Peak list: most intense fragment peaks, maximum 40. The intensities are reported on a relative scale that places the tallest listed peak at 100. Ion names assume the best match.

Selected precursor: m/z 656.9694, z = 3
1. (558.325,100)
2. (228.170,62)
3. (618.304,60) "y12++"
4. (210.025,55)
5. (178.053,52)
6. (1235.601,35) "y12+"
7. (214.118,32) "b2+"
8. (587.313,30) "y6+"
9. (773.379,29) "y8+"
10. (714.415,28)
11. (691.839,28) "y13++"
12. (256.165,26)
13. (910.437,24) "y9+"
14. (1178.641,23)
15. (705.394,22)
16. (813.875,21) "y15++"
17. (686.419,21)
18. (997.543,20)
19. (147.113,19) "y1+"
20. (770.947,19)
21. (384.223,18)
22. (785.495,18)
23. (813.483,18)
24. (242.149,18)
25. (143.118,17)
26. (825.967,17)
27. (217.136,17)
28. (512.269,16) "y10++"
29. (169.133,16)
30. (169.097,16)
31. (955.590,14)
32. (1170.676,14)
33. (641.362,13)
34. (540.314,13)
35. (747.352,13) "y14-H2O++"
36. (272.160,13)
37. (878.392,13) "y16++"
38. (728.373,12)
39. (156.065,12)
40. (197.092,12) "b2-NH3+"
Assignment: VNEDEFPDLHDAPASNAK
Probability: 99%
Modified residues: none | Elemental formula: C84H125N23O32 | Precursor mass error: +0.1 ppm | Cleavages seen: 9 of 17

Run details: The sample was prepared from Arabidopsis thaliana. Sample details: strain: Col-0; material: flower buds. The digesting enzyme was trypsin. The mass spectrometer was Q Exactive.